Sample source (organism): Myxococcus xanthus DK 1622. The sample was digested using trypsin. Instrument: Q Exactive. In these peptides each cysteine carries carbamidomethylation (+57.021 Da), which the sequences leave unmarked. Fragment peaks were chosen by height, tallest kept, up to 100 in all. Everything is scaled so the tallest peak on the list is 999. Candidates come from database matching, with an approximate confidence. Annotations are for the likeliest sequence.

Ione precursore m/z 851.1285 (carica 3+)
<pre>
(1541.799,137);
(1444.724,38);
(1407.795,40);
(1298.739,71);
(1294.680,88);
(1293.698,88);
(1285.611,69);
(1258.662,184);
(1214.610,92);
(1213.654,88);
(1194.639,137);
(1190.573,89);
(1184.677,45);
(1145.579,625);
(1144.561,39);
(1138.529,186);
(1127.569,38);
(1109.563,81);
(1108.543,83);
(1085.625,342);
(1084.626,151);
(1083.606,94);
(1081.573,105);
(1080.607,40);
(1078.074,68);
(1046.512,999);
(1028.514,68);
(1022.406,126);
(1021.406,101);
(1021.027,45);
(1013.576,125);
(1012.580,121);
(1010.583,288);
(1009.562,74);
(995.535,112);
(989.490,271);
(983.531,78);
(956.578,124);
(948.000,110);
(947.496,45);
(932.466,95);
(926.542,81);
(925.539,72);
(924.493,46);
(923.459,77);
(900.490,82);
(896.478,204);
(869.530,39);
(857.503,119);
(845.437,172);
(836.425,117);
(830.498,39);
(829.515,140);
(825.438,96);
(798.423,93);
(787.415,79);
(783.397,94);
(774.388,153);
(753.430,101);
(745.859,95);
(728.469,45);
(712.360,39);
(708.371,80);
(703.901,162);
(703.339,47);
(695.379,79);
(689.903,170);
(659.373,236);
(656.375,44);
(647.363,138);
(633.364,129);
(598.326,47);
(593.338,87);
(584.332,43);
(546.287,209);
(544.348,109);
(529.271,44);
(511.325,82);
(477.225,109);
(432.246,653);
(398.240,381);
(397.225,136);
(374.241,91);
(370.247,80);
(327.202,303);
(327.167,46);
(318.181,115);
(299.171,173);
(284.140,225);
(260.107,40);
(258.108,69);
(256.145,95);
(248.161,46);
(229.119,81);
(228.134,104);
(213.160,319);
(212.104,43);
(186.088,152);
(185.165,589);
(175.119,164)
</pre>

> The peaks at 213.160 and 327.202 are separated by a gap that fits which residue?
A gap of 114.042 fits asparagine (N), residue mass 114.043.

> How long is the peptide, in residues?
Its length is 24 residues.

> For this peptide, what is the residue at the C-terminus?
Residue: lysine (K).

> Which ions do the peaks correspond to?
248.161: y2, 432.246: y4, 546.287: y5, 659.373: y6, 845.437: y8, 932.466: y9, 989.490: y10, 1046.512: y11, 1145.579: y12, 1258.662: y13, 1541.799: y15, 1021.027: y19²⁺, 213.160: b2, 327.202: b3, 398.240: b4, 511.325: b5, 1010.583: b9, 1293.698: b11, 647.363: b11²⁺, 703.901: b12²⁺, 753.430: b13²⁺, 1127.569: y12-H2O, 830.498: b8-NH3, 695.379: b12-NH3²⁺, 185.165: a2, 370.247: a4, 186.088: int(NA), 212.104: int(NP), 228.134: int(LN), 229.119: int(DL), 256.145: int(PW-CO), 284.140: int(PW), 299.171: int(LNA), 397.225: int(PWL)

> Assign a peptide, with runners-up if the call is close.
1. VLNAIAKHYPWLVGGSADLNPSTK [firm, 99%]
Looks chimeric with: TSSENVEVEALGINLK (2+, m/z 851.95): 374.241: y3, 544.348: y5, 728.469: y7, 956.578: y9, 1085.625: y10, 1298.739: y12